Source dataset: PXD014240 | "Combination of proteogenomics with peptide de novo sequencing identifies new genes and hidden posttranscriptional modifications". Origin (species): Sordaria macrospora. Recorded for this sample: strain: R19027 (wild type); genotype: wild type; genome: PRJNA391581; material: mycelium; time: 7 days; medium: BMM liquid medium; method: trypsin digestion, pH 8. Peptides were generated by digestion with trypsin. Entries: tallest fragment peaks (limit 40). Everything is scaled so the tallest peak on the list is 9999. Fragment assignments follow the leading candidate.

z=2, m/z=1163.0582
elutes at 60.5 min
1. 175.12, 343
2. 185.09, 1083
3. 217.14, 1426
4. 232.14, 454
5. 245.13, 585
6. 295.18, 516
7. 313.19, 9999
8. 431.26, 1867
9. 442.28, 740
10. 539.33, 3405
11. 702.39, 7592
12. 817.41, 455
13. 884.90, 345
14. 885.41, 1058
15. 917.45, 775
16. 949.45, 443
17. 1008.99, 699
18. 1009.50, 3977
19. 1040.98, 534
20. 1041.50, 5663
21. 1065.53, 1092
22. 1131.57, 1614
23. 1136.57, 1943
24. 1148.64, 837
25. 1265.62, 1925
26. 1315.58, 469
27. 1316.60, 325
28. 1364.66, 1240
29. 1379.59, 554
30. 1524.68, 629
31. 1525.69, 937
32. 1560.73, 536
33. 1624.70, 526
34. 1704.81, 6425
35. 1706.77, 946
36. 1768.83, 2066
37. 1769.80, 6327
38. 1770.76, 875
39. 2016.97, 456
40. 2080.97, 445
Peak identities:
y1	175.12
y2	232.14
y4	442.28
y5	539.33
y6	702.39
y7	817.41
y9	1065.53
y10	1136.57
y11	1265.62
y12	1364.66
y15	1768.83
y15^2+	884.90
y18	2080.97
y18^2+	1040.98
b2	245.13
y15-64	1704.81
y18-64	2016.97
a2	217.14
int PSK-18	295.18
int PSK	313.19
Call: MIPSKPM[Oxidation]C[Carbamidomethyl]VEAFTDYPPLGR
Certainty: confident, 99%
Modified residues: oxidation on M7 and carbamidomethylation on C8
Mass error: +0.7 ppm
Intensity explained: 58%
Backbone bonds with an ion: 12 of 19
Order not shown by the fragments: M1-I2, P3-K5, P6-C8, F12-T13, P17-L18